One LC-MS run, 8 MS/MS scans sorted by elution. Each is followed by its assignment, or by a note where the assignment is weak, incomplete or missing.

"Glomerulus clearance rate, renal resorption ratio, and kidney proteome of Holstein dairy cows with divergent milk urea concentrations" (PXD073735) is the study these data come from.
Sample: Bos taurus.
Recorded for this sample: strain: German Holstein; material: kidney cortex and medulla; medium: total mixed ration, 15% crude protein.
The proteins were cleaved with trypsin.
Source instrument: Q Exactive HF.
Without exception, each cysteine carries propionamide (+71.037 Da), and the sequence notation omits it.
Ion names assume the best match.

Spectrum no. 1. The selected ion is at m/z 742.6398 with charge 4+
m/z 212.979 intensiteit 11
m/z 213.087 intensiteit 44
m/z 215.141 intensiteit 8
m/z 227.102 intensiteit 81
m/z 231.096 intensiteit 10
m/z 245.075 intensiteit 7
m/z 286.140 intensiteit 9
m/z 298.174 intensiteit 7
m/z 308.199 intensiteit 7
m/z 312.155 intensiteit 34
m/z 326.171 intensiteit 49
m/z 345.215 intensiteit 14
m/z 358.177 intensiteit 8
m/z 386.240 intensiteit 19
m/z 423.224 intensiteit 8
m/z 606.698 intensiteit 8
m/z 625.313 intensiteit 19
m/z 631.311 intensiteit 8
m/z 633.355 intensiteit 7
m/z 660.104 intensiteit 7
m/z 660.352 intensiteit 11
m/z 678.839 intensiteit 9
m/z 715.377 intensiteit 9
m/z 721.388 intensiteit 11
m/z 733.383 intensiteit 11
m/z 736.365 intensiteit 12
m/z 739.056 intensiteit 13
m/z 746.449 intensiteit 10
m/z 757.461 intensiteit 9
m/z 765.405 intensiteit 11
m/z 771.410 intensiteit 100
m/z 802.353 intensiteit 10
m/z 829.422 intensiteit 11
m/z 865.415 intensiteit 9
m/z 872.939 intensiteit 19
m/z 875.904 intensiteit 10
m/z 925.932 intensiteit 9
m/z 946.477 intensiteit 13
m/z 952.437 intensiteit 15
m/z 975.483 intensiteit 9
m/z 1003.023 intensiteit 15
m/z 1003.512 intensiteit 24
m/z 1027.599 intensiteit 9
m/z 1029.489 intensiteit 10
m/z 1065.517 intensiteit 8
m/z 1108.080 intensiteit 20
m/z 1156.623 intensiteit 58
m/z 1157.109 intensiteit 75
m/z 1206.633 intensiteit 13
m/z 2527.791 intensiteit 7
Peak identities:
| m/z | ion |
|---|---|
| 213.087 | b2-18 |
| 227.102 | int PE |
| 231.096 | b2 |
| 245.075 | int DE |
| 298.174 | int TVP |
| 308.199 | int PPL |
| 312.155 | b3-18 |
| 326.171 | int VPE |
| 386.240 | y4 |
| 423.224 | int PEVP |
| 631.311 | y18^3 |
| 660.104 | y25^4 |
| 660.352 | y25^4 isotope |
| 739.056 | y21^3 |
| 757.461 | y8 |
| 771.410 | y22^3 |
| 829.422 | y16^2 |
| 872.939 | y17^2 |
| 946.477 | y18^2 |
| 1003.023 | y19^2 |
| 1027.599 | y11 |
| 1108.080 | y21^2 |
| 1156.623 | y22^2 |
Top candidate: ETVPEVPPLLFSDEEEKAAQSGVKPAAK at M+1
ID confidence: 90%
Modified residues: none
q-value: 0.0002
Protein: WASH complex subunit 2A (WASHC2A, F1MTG3)
Taxon: Bos taurus
Precursor neutral mass: 2966.530 Da (M+1 peak)

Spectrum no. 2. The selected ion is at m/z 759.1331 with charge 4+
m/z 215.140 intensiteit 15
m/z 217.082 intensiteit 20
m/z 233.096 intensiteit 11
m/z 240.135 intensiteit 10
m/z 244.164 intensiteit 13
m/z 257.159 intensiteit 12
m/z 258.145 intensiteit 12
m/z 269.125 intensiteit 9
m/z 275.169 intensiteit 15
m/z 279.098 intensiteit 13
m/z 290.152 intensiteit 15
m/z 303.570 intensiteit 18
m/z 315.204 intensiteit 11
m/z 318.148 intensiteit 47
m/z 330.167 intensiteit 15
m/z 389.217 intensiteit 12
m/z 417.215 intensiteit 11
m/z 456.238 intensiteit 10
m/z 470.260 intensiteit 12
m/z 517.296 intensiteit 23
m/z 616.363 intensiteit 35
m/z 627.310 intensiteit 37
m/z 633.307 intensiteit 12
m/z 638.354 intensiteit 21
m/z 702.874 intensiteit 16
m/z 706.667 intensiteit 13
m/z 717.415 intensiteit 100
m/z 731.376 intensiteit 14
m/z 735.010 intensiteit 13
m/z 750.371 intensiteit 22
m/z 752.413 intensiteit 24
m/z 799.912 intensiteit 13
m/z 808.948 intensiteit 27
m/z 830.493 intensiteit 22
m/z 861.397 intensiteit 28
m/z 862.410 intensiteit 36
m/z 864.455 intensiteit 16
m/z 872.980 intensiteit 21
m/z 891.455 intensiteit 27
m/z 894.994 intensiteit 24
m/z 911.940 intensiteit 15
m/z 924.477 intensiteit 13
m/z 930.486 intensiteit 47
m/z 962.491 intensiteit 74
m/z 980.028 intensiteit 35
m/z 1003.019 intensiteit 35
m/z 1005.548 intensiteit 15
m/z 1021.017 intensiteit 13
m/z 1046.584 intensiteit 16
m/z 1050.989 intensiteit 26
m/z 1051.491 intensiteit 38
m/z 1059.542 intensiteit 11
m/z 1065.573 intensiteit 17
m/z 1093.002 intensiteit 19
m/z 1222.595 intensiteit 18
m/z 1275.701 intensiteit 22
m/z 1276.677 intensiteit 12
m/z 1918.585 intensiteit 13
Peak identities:
| m/z | ion |
|---|---|
| 215.140 | b2 |
| 257.159 | y2-18 |
| 258.145 | y2-17 |
| 275.169 | y2 |
| 330.167 | int DTL |
| 389.217 | int PYK |
| 470.260 | int VELQ |
| 517.296 | y4 |
| 616.363 | y5 |
| 717.415 | y6 |
| 731.376 | b12-18^2 |
| 830.493 | y7 |
| 862.410 | b14^2 |
| 891.455 | b7 |
| 911.940 | b15^2 |
| 962.491 | b8 |
| 1050.989 | b17^2 |
| 1051.491 | b17^2 isotope |
| 1059.542 | b9 |
| 1093.002 | b18-17^2 |
| 1222.595 | b10 |
Top candidate: LTLYRDEAPYKEEDVYDTLTVELQK at M+2
ID confidence: 99%
Modified residues: none
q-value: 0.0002
Protein: Multiple PDZ domain protein (MPDZ, A0A3Q1LKW6)
Taxon: Bos taurus
Precursor neutral mass: 3032.503 Da (M+2 peak)

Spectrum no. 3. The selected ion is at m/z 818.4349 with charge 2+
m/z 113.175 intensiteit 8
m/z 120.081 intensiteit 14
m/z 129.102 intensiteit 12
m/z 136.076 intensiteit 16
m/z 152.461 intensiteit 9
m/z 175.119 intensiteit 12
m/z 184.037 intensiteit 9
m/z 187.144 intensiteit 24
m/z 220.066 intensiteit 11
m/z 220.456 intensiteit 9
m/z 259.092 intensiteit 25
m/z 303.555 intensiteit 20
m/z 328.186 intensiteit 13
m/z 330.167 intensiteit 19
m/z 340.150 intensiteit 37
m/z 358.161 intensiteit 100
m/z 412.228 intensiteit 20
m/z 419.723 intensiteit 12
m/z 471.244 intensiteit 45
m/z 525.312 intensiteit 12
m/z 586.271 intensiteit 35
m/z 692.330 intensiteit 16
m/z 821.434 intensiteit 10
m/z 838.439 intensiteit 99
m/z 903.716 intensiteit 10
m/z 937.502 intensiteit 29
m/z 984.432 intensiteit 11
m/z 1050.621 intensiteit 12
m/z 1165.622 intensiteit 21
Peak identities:
| m/z | ion |
|---|---|
| 129.102 | y1-18 |
| 259.092 | b2 |
| 328.186 | int VLD |
| 330.167 | a3 |
| 340.150 | b3-18 |
| 358.161 | b3 |
| 412.228 | y3 |
| 419.723 | y7^2 |
| 471.244 | b4 |
| 525.312 | y4 |
| 586.271 | b5 |
| 692.330 | int PTDIHQ |
| 838.439 | y7 |
| 937.502 | y8 |
| 1165.622 | y10 |
Top candidate: (+27.99)-ETVLDIVPTDIHQK
ID confidence: 90%
Modified residues: formylation on the N-terminus
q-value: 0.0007
Protein: Fructose-1,6-bisphosphatase 1 (FBP1, Q3SZB7)
Taxon: Bos taurus
Precursor neutral mass: 1634.855 Da

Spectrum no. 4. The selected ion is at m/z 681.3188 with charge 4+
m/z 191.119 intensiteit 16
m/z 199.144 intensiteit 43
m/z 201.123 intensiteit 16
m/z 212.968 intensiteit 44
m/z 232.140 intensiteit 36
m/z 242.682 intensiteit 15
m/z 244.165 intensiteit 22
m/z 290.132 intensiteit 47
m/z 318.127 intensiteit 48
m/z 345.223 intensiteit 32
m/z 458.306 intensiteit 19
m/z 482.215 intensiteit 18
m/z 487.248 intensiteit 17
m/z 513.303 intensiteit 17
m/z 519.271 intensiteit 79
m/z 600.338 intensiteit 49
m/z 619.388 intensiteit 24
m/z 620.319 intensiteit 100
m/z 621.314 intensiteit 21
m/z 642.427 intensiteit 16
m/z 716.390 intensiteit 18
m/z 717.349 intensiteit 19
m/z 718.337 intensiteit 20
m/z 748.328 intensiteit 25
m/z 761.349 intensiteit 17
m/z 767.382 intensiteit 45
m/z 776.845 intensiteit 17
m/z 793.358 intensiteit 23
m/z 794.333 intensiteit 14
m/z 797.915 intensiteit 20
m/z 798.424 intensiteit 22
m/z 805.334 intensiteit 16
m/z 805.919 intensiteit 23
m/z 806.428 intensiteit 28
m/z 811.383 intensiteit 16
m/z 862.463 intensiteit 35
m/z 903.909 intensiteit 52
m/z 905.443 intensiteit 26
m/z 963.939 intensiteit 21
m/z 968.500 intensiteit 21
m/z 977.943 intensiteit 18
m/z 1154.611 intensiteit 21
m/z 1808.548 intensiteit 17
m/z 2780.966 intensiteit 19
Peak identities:
| m/z | ion |
|---|---|
| 199.144 | b2 |
| 232.140 | y2 |
| 345.223 | y3 |
| 519.271 | y4 |
| 620.319 | y5 |
| 718.337 | b12^2 |
| 767.382 | y6 |
| 968.500 | b8 |
| 977.943 | b17^2 |
Top candidate: VVAFWLDHSHDQEQ(+0.98)GGFFTCLGR at M+1
ID confidence: 60%
Competing matches: VVAFWLDHSHDQEQGGFFTCLGR at M+2 (prob. 25%)
Either deamidation, or the instrument picked a heavier isotope.
Protein: N-acylglucosamine 2-epimerase (RENBP, Q2KIS1)
Taxon: Bos taurus
Precursor neutral mass: 2721.246 Da (M+1 peak)

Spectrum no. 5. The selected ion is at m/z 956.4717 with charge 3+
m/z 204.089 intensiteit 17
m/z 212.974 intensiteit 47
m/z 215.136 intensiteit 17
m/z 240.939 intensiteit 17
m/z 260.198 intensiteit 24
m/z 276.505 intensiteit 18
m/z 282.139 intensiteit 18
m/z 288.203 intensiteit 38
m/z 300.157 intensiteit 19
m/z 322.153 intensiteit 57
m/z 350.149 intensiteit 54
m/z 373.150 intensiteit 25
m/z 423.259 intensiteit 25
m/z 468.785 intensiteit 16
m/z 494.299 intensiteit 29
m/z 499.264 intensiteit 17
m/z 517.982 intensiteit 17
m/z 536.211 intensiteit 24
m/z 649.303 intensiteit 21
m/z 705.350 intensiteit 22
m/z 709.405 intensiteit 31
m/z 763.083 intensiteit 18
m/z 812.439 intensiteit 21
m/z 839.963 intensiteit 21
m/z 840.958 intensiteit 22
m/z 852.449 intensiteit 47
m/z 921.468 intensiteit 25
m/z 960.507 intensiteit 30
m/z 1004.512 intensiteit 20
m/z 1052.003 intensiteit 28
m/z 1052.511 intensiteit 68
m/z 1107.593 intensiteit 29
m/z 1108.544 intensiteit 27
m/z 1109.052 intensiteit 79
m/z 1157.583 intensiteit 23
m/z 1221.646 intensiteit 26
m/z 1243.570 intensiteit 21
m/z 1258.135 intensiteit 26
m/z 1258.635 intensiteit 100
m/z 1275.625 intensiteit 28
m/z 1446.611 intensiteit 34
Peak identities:
| m/z | ion |
|---|---|
| 260.198 | y2 |
| 300.157 | int GEI |
| 322.153 | a2 |
| 350.149 | b2 |
| 373.150 | int WGE |
| 423.259 | y3 |
| 494.299 | y4 |
| 499.264 | int RDNI |
| 536.211 | b4 |
| 649.303 | b5 |
| 1052.003 | y17^2 |
| 1052.511 | y17^2 isotope |
| 1108.544 | y18^2 |
| 1109.052 | y18^2 isotope |
| 1258.135 | y21^2 |
| 1258.635 | y21^2 isotope |
Top candidate: YWGEIISQQYNFDRDNIEVAYLK at M+3
ID confidence: 55%
Competing matches: YWGEIISQQYNFDRDN(+0.98)IEVAYLK at M+2 (prob. 30%)
Either deamidation, or the instrument picked a heavier isotope.
Protein: Insulin-degrading enzyme (IDE, Q24K02)
Taxon: Bos taurus
Precursor neutral mass: 2866.393 Da (M+3 peak)

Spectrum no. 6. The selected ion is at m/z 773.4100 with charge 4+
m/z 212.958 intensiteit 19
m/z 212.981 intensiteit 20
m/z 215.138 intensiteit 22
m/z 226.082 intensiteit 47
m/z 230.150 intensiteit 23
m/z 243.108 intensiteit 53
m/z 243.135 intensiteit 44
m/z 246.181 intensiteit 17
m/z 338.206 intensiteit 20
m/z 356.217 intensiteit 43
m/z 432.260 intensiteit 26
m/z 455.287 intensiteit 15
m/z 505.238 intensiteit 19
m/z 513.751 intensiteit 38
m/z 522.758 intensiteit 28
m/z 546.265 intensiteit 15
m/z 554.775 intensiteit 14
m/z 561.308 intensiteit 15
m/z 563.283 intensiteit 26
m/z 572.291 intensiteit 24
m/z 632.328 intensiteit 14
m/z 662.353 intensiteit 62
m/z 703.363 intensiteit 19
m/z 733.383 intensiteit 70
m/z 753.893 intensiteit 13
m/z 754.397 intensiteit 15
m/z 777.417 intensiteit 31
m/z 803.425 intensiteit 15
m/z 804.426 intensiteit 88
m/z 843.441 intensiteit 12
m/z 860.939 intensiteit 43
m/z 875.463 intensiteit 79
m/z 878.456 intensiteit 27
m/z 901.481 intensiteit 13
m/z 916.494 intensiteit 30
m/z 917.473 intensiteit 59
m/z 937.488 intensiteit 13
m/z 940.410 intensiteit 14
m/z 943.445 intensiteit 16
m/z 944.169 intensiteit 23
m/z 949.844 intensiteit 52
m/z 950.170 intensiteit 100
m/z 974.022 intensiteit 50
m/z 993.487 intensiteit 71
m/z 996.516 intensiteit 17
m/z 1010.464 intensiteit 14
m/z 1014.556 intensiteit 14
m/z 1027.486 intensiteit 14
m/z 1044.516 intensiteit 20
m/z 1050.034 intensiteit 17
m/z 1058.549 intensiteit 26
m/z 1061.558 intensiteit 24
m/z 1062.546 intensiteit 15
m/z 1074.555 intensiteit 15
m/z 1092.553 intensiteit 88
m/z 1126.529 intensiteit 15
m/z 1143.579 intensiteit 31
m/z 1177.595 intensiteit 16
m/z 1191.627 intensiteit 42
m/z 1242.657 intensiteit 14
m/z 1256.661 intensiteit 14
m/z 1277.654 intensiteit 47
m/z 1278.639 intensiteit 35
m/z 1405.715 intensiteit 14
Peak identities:
| m/z | ion |
|---|---|
| 226.082 | b2-17 |
| 230.150 | int TK |
| 243.108 | b2 |
| 246.181 | y2 |
| 432.260 | y3 |
| 513.751 | b9-18^2 |
| 522.758 | b9^2 |
| 561.308 | y4 |
| 563.283 | b10-18^2 |
| 572.291 | b10^2 |
| 662.353 | y5 |
| 703.363 | y13^2 |
| 733.383 | y6 |
| 753.893 | y14^2 |
| 754.397 | y14^2 isotope |
| 803.425 | y15^2 |
| 804.426 | y7 |
| 860.939 | y16^2 |
| 875.463 | y8 |
| 917.473 | y17^2 |
| 943.445 | b8 |
| 949.844 | y26^3 |
| 950.170 | y26^3 isotope |
| 974.022 | y18^2 |
| 1014.556 | y19-18^2 |
| 1027.486 | b9-17 |
| 1044.516 | b9 |
| 1050.034 | b19-17^2 |
| 1058.549 | b19^2 |
| 1061.558 | y10 |
| 1126.529 | b10-17 |
| 1143.579 | b10 |
| 1256.661 | b11 |
| 1277.654 | y12 |
| 1405.715 | y13 |
Top candidate: NQTSDRLQTVILDVTKTDSVAAATEWVK at M+1
ID confidence: 99%
Modified residues: none
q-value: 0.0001
Protein: Retinol dehydrogenase 16 (all-trans) (RDH16, A0A3Q1N166)
Taxon: Bos taurus
Precursor neutral mass: 3089.611 Da (M+1 peak)

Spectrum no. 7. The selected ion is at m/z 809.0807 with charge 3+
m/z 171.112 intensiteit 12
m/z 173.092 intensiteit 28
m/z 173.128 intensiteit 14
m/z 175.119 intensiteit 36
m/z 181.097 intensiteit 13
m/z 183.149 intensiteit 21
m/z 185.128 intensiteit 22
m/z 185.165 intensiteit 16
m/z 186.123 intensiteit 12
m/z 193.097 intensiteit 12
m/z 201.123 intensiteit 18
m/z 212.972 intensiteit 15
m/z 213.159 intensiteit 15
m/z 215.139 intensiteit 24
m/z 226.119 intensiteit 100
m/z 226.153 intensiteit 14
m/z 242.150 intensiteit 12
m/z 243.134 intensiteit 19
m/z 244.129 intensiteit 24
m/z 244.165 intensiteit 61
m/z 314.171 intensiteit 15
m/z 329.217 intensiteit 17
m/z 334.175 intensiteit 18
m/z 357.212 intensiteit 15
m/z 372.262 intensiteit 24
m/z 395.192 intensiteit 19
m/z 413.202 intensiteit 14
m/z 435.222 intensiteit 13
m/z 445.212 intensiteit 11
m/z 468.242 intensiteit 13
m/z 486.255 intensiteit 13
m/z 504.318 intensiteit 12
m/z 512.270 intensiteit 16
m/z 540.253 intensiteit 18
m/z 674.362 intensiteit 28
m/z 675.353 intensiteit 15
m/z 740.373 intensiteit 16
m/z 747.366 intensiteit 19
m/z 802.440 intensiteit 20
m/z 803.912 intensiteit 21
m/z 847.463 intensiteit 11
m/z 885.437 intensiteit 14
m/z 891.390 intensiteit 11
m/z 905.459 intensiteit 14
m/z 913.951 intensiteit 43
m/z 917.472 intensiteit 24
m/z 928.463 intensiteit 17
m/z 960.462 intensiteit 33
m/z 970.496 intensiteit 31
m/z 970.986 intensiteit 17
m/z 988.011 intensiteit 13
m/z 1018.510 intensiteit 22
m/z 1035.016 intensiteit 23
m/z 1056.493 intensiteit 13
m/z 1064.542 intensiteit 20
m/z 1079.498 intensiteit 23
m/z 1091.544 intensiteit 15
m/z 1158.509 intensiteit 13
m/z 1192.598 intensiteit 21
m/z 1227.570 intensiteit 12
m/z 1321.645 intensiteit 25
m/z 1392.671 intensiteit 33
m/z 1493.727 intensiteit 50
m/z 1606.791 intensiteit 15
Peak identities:
| m/z | ion |
|---|---|
| 171.112 | int LG |
| 173.092 | b2 |
| 185.128 | int AI |
| 215.139 | int LT |
| 226.119 | b3-18 |
| 226.153 | y2-18 |
| 243.134 | int IE |
| 244.129 | b3 |
| 244.165 | y2 |
| 314.171 | int AIE |
| 329.217 | a4 |
| 334.175 | int LGY |
| 357.212 | b4 |
| 372.262 | y3 |
| 435.222 | int GYLT |
| 468.242 | b5-18 |
| 486.255 | b5 |
| 747.366 | y12^2 |
| 802.440 | y6 |
| 803.912 | y13^2 |
| 885.437 | y14^2 |
| 913.951 | y15^2 |
| 917.472 | y7 |
| 970.496 | y16^2 |
| 1035.016 | y17^2 |
| 1064.542 | y8 |
| 1091.544 | b19^2 |
| 1192.598 | y9 |
| 1321.645 | y10 |
| 1392.671 | y11 |
| 1493.727 | y12 |
| 1606.791 | y13 |
Top candidate: ATAIELGYLTAEQFDEW(+15.99)VKPK
ID confidence: 70%
Precursor neutral mass: 2424.220 Da

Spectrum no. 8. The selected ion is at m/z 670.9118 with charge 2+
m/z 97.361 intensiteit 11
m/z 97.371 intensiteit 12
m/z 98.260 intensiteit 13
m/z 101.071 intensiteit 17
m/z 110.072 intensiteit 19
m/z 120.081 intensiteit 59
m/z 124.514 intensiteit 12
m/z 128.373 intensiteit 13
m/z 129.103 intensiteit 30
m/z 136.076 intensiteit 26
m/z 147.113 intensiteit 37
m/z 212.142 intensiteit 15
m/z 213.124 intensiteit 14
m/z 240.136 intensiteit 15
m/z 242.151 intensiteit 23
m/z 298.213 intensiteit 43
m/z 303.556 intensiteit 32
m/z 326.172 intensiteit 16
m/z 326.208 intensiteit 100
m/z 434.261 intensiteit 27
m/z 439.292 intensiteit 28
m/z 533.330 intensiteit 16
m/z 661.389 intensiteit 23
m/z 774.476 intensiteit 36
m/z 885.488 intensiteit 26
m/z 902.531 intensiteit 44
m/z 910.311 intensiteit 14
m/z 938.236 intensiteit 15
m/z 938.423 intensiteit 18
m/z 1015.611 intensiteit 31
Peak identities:
| m/z | ion |
|---|---|
| 101.071 | immonium Q |
| 129.103 | y1-18 |
| 147.113 | y1 |
| 213.124 | b2 |
| 242.151 | int IQ |
| 298.213 | a3 |
| 326.208 | b3 |
| 434.261 | y4 |
| 439.292 | b4 |
| 533.330 | y5 |
| 661.389 | y6 |
| 774.476 | y7 |
| 902.531 | y8 |
| 1015.611 | y9 |
Top candidate: (+27.99)-LALIQLQVSSIK
ID confidence: 85%
Modified residues: formylation on the N-terminus
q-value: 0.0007
Protein: Omega-amidase NIT2 (NIT2, Q2T9R6)
Taxon: Bos taurus
Precursor neutral mass: 1339.809 Da